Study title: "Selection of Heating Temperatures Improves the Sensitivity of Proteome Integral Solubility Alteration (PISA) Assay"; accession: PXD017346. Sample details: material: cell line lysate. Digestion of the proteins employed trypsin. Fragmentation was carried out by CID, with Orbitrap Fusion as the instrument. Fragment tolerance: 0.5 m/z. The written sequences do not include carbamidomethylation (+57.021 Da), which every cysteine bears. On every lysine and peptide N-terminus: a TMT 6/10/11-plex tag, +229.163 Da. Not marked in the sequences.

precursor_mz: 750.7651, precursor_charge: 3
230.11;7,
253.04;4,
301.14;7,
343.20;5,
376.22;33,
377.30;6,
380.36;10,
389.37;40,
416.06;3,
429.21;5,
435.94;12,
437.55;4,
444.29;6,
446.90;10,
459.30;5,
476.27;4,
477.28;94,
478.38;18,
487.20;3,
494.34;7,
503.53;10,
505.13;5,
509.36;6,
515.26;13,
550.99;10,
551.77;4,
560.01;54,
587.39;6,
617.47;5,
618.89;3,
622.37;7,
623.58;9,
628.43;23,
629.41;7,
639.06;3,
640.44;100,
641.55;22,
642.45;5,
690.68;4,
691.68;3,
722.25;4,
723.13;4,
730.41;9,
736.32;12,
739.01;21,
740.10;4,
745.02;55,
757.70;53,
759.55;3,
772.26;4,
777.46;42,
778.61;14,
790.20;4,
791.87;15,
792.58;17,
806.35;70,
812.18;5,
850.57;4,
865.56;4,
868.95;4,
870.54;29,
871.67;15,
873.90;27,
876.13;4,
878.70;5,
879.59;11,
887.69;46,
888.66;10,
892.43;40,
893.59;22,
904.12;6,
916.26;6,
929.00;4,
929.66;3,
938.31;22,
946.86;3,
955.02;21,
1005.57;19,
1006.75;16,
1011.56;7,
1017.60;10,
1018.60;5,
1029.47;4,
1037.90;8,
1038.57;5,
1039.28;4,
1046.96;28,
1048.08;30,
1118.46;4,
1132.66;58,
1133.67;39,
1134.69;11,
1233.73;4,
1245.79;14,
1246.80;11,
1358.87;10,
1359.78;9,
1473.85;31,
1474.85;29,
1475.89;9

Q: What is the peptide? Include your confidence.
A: LTAIELFDILDHYTK - confident

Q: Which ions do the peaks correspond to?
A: b1 343.20, y1 376.22, y1 isotope 377.30, y4^2+ 389.37, b6^2+ 435.94, b2 444.29, y5^2+ 446.90, y2-H2O 459.30, y2 477.28, y2 isotope 478.38, y6^2+ 503.53, b7^2+ 509.36, b3 515.26, y7-H2O^2+ 550.99, y7^2+ 560.01, y8^2+ 617.47, y3-H2O 622.37, b9^2+ 623.58, b4 628.43, b4 isotope 629.41, y3 640.44, y3 isotope 641.55, precursor-H2O^3+ 745.02, y4 777.46, y4 isotope 778.61, b12^2+ 806.35, y11^2+ 812.18, b6 870.54, b6 isotope 871.67, b13^2+ 887.69, y5 892.43, y5 isotope 893.59, y13^2+ 904.12, b14-H2O^2+ 929.00, b14^2+ 938.31, y14^2+ 955.02, y6 1005.57, b7 1017.60, b7 isotope 1018.60, b8 1132.66, b8 isotope 1133.67, y8 1233.73, b9 1245.79, b9 isotope 1246.80, b10 1358.87, b10 isotope 1359.78, b11 1473.85, b11 isotope 1474.85